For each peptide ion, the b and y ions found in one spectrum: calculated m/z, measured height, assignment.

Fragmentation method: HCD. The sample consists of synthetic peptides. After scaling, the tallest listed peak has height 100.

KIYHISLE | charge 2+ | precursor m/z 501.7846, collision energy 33
ion 148.060: 100 "y1"
ion 242.186: 6 "b2"
ion 261.145: 63 "y2"
ion 271.658: 9 "b4^2"
ion 328.200: 11 "b5^2"
ion 348.177: 11 "y3"
ion 371.716: 70 "b6^2"
ion 405.250: 20 "b3"
ion 428.258: 14 "b7^2"
ion 461.261: 5 "y4"
ion 542.309: 94 "b4"
ion 598.320: 16 "y5"
ion 655.393: 35 "b5"
ion 742.425: 47 "b6"
ion 761.383: 22 "y6"
ion 855.509: 11 "b7"
ion 874.467: 13 "y7"

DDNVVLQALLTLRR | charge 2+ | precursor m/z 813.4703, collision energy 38
ion 175.119: 51 "y1"
ion 231.061: 24 "b2"
ion 331.220: 2 "y2"
ion 345.104: 100 "b3"
ion 421.782: 3 "y7^2"
ion 444.173: 69 "b4"
ion 444.304: 2 "y3"
ion 485.811: 8 "y8^2"
ion 542.353: 14 "y9^2"
ion 543.241: 21 "b5"
ion 545.352: 6 "y4"
ion 591.888: 15 "y10^2"
ion 641.422: 21 "y11^2"
ion 656.325: 5 "b6"
ion 658.436: 7 "y5"
ion 698.443: 78 "y12^2"
ion 755.957: 43 "y13^2"
ion 771.520: 8 "y6"
ion 784.384: 2 "b7"
ion 842.557: 14 "y7"
ion 855.421: 5 "b8"
ion 970.616: 16 "y8"
ion 1083.700: 21 "y9"
ion 1182.768: 12 "y10"
ion 1451.822: 5 "b13"

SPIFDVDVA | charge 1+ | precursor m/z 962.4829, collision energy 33
ion 185.092: 44 "b2"
ion 298.176: 61 "b3"
ion 445.245: 35 "b4"
ion 560.271: 100 "b5"
ion 659.340: 26 "b6"
ion 774.367: 39 "b7"

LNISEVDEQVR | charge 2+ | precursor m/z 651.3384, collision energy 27
ion 175.119: 5 "y1"
ion 228.134: 100 "b2"
ion 274.187: 3 "y2"
ion 341.218: 12 "b3"
ion 402.246: 4 "y3"
ion 428.250: 4 "b4"
ion 531.289: 10 "y4"
ion 537.775: 4 "y9^2"
ion 557.293: 3 "b5"
ion 646.315: 28 "y5"
ion 656.361: 2 "b6"
ion 745.384: 32 "y6"
ion 874.427: 32 "y7"
ion 961.458: 98 "y8"
ion 1074.543: 38 "y9"
ion 1188.585: 5 "y10"

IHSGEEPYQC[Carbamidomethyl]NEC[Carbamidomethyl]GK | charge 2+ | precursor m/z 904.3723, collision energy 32
ion 204.134: 15 "y2"
ion 251.150: 100 "b2"
ion 338.182: 14 "b3"
ion 364.165: 25 "y3"
ion 524.246: 12 "b5"
ion 607.250: 17 "y5"
ion 653.289: 33 "b6"
ion 767.281: 22 "y6"
ion 847.830: 49 "y14^2"
ion 895.340: 28 "y7"
ion 1155.456: 71 "y9"
ion 1470.562: 27 "y12"
ion 1557.594: 65 "y13"